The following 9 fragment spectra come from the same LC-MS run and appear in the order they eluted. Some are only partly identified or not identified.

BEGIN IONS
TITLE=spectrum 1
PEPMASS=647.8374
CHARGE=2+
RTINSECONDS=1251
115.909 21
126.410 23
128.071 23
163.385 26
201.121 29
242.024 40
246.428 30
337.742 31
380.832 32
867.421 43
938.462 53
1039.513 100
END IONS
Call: GVVTATNTMTATK
Posterior probability: 0.90
Alternatives: nothing close
Modified residues: none
Calculated monoisotopic mass: 1293.6599 Da
Source protein: DUF5666 domain-containing protein (FEAC_11710, A0A0D8FUU3)
Neutral mass: 1293.660 Da
Assignments: 867.421 [y8], 938.462 [y9], 1039.513 [y10], 201.121 [int. VT]

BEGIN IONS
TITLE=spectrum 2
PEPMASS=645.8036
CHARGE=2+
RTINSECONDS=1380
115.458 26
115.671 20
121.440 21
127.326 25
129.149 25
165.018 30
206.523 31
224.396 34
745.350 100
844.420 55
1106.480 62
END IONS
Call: AIDM(ox)VEADASPR
Posterior probability: 0.90
Alternatives: nothing close
Modified residues: oxidation on M4
Calculated monoisotopic mass: 1289.5922 Da
Source protein: PhoH-like protein (ybeZ, A0A0D8FRR5)
Neutral mass: 1289.593 Da
Assignments: 745.350 [y7], 844.420 [y8], 1106.480 [y10]

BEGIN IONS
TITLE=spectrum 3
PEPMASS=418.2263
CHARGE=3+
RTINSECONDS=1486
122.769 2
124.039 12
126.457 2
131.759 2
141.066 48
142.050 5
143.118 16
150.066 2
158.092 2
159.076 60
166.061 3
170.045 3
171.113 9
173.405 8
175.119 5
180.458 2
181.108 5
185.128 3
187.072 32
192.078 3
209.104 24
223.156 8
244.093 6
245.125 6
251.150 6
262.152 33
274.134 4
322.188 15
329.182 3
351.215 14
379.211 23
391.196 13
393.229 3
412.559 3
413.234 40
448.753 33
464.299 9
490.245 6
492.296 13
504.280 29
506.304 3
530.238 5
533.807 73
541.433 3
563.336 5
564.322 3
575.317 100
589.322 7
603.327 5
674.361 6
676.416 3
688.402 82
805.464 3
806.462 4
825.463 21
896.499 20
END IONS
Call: GEGIAHIALESR
Posterior probability: 0.99
Alternatives: nothing close
Modified residues: none
Calculated monoisotopic mass: 1251.6571 Da
Source protein: non-specific serine/threonine protein kinase (spk1, A0A0D8FWM5)
Neutral mass: 1251.657 Da
Assignments: 175.119 [y1], 262.152 [y2], 391.196 [y3], 504.280 [y4], 575.317 [y5], 688.402 [y6], 825.463 [y7], 413.234 [y7(2+)], 896.499 [y8], 448.753 [y8(2+)], 533.807 [y10(2+)], 187.072 [b2], 244.093 [b3], 158.092 [y1-NH3], 245.125 [y2-NH3], 589.322 [y11-H2O(2+)], 274.134 [b6-H2O(2+)], 159.076 [a2], 143.118 [int. GI-CO], 171.113 [int. GI], 181.108 [int. AH-CO], 185.128 [int. IA], 209.104 [int. AH], 223.156 [int. HI-CO], 251.150 [int. HI], 322.188 [int. IAH], 379.211 [int. GIAH], 393.229 [int. AHIA]

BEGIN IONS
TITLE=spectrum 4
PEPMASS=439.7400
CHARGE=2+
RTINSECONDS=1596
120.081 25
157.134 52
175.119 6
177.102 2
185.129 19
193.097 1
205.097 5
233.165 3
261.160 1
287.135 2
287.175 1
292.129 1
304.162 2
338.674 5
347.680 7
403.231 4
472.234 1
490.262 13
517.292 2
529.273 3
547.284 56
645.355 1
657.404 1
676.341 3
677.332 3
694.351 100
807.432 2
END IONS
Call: ALFGSVER
Posterior probability: 0.99
Alternatives: nothing close
Modified residues: none
Calculated monoisotopic mass: 877.4658 Da
Source protein: Threonine--tRNA ligase (thrZ, A0A0D8FXE8)
Neutral mass: 877.465 Da
Assignments: 175.119 [y1], 304.162 [y2], 403.231 [y3], 490.262 [y4], 547.284 [y5], 694.351 [y6], 347.680 [y6(2+)], 807.432 [y7], 185.129 [b2], 287.135 [y2-NH3], 529.273 [y5-H2O], 676.341 [y6-H2O], 677.332 [y6-NH3], 338.674 [y6-H2O(2+)], 157.134 [a2], 177.102 [int. FG-CO], 205.097 [int. FG], 233.165 [int. LF-CO], 261.160 [int. LF], 292.129 [int. FGS], 120.081 [imm F]

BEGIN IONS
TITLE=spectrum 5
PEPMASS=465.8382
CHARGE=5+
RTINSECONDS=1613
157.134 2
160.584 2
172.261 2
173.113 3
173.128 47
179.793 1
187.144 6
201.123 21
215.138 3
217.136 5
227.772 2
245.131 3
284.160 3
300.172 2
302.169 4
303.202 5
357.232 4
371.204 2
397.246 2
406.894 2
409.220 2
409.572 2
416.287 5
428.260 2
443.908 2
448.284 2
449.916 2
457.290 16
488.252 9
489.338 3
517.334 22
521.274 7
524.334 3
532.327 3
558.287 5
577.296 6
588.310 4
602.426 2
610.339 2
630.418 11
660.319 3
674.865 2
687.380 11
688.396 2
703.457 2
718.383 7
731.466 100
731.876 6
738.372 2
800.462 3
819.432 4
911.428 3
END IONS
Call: WLAYTEVDESKVDQHHIVR
Posterior probability: 0.90
Alternatives: nothing close
Modified residues: none
Calculated monoisotopic mass: 2324.1549 Da
Source protein: Prolyl tripeptidyl peptidase (ptpA2, A0A0D8FVB9)
Neutral mass: 2324.155 Da
Assignments: 524.334 [y4], 406.894 [y10(3+)], 449.916 [y11(3+)], 731.876 [y12(2+)], 488.252 [y12(3+)], 521.274 [y13(3+)], 300.172 [b2], 371.204 [b3]

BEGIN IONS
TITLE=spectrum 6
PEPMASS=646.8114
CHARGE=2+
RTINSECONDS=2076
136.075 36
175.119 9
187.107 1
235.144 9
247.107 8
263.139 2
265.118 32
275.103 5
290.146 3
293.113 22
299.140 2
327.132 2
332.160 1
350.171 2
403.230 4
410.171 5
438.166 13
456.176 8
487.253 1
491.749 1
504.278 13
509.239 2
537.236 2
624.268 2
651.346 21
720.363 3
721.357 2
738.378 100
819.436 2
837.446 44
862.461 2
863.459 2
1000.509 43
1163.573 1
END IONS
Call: EYYVSFTLDR
Posterior probability: 0.99
Alternatives: nothing close
Modified residues: none
Calculated monoisotopic mass: 1291.6085 Da
Source protein: Succinate--CoA ligase [ADP-forming] subunit beta (sucC, A0A0D8FTE7)
Neutral mass: 1291.608 Da
Assignments: 175.119 [y1], 290.146 [y2], 403.230 [y3], 504.278 [y4], 651.346 [y5], 738.378 [y6], 837.446 [y7], 1000.509 [y8], 1163.573 [y9], 293.113 [b2], 456.176 [b3], 487.253 [y4-NH3], 720.363 [y6-H2O], 721.357 [y6-NH3], 819.436 [y7-H2O], 491.749 [y8-H2O(2+)], 275.103 [b2-H2O], 438.166 [b3-H2O], 537.236 [b4-H2O], 624.268 [b5-H2O], 265.118 [a2], 187.107 [int. VS], 235.144 [int. YV-CO], 263.139 [int. YV], 299.140 [int. YY-CO], 327.132 [int. YY], 332.160 [int. YVS-H2O], 350.171 [int. YVS], 136.075 [imm Y]

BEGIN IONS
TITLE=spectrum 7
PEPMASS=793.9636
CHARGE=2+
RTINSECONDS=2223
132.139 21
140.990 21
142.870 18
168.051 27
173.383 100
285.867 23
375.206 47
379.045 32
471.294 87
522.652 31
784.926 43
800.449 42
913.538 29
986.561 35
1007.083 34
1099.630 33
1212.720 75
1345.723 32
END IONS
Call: M(ox)KVLSVLESLPGIGK
Posterior probability: 0.90
Alternatives: nothing close
Modified residues: oxidation on M1
Calculated monoisotopic mass: 1585.9113 Da
Source protein: Integration host factor-like helix-two turn-helix domain-containing protein (FEAC_19520, A0A0D8FVS0)
Neutral mass: 1585.913 Da
Assignments: 471.294 [y5], 800.449 [y8], 913.538 [y9], 1099.630 [y11], 1212.720 [y12], 375.206 [b3]

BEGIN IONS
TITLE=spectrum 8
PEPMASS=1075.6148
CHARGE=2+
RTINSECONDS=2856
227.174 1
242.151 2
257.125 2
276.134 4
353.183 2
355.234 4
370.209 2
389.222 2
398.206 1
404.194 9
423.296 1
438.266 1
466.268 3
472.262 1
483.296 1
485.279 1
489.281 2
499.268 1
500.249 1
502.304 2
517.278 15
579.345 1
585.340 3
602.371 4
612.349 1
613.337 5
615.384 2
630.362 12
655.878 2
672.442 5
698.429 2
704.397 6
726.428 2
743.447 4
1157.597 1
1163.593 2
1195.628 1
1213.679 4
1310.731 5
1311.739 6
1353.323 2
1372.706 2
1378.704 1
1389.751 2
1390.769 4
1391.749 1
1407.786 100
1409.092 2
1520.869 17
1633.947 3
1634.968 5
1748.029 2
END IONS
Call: FQQLIIPPPSIEDTIGILR
Posterior probability: 0.90
Alternatives: nothing close
Modified residues: none
Calculated monoisotopic mass: 2149.2147 Da
Source protein: Chaperone protein ClpB (clpB, A0A0D8FVV8)
Neutral mass: 2149.215 Da
Assignments: 672.442 [y6], 1213.679 [y11], 1310.731 [y12], 1407.786 [y13], 704.397 [y13(2+)], 1520.869 [y14], 1633.947 [y15], 276.134 [b2], 404.194 [b3], 517.278 [b4], 630.362 [b5], 743.447 [b6], 1390.769 [y13-NH3], 499.268 [b4-H2O], 500.249 [b4-NH3], 612.349 [b5-H2O], 613.337 [b5-NH3], 489.281 [a4], 602.371 [a5], 227.174 [int. LI], 242.151 [int. QL], 257.125 [int. QQ], 355.234 [int. QLI], 370.209 [int. QQL], 483.296 [int. QQLI], 1311.739 [y12+i]

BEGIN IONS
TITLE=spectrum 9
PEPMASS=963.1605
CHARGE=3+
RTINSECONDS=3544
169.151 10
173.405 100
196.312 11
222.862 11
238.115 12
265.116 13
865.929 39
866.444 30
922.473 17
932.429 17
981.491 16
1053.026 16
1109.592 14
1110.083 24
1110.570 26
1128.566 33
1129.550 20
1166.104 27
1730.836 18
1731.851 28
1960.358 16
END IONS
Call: EVGDGVILNFLPASLAEMVVSEFSAHR
Posterior probability: 0.60
Alternatives: nothing close
Neutral mass: 2886.460 Da
Assignments: 1730.836 [y16], 865.929 [y16(2+)], 922.473 [y17(2+)], 1053.026 [y19(2+)], 1109.592 [y20(2+)], 1166.104 [y21(2+)], 1731.851 [y16+i]

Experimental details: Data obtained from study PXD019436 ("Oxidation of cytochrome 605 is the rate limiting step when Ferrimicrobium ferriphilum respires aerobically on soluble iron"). This sample is of Ferrimicrobium acidiphilum DSM 19497 origin. Recorded for this sample: strain: DSM 19497; material: cells. Digestion of the proteins employed trypsin. Recorded with HCD fragmentation (instrument: Orbitrap Fusion).